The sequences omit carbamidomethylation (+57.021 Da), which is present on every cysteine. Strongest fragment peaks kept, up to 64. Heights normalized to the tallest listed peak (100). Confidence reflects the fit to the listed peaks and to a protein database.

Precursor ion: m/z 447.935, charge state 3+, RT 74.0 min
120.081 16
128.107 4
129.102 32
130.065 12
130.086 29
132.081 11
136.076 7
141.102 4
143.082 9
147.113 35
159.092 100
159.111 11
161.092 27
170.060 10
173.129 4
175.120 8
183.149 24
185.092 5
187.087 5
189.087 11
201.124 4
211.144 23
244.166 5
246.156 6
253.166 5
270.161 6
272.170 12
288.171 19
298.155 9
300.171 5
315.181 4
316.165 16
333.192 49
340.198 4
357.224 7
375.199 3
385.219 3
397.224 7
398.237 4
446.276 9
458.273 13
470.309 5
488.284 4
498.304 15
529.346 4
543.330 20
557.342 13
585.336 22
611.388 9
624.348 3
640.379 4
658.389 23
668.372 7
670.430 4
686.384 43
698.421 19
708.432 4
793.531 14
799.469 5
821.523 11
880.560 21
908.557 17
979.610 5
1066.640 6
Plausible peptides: {"TSLRVEIPLWK": "confident"}
Mods: none; Formula: C63H104N16O16; Explained intensity: 64%; Bonds covered: 8 of 10; Source protein: Lipoprotein, putative (TDE_1404, Q73MV3); Observed mass: 1340.783 Da; Order not fixed by the main ion series: T1-S2, L3-R4
Fragment ions: 147.113 -> y(1) | 333.192 -> y(2) | 446.276 -> y(3) | 543.330 -> y(4) | 272.170 -> y(4)^2 | 189.087 -> b(2) | 458.273 -> b(4) | 557.342 -> b(5) | 686.384 -> b(6) | 799.469 -> b(7) | 129.102 -> y(1)-H2O | 130.086 -> y(1)-NH3 | 315.181 -> y(2)-H2O | 316.165 -> y(2)-NH3 | 668.372 -> b(6)-H2O | 161.092 -> a(2) | 529.346 -> a(5) | 658.389 -> a(6) | 173.129 -> int(SL-CO) | 183.149 -> int(IP-CO) | 201.124 -> int(SL) | 211.144 -> int(IP) | 300.171 -> int(LW) | 357.224 -> int(SLR) | 385.219 -> int(RVE) | 397.224 -> int(PLW) | 498.304 -> int(LRVE) | 159.092 -> imm. W

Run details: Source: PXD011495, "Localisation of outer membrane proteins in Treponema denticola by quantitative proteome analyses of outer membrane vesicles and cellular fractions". Material from Treponema denticola ATCC 35405 was analysed. Recorded for this sample: strain: ATCC 35405. The digest was prepared with trypsin. Mass spectrometer Q Exactive, fragmentation HCD.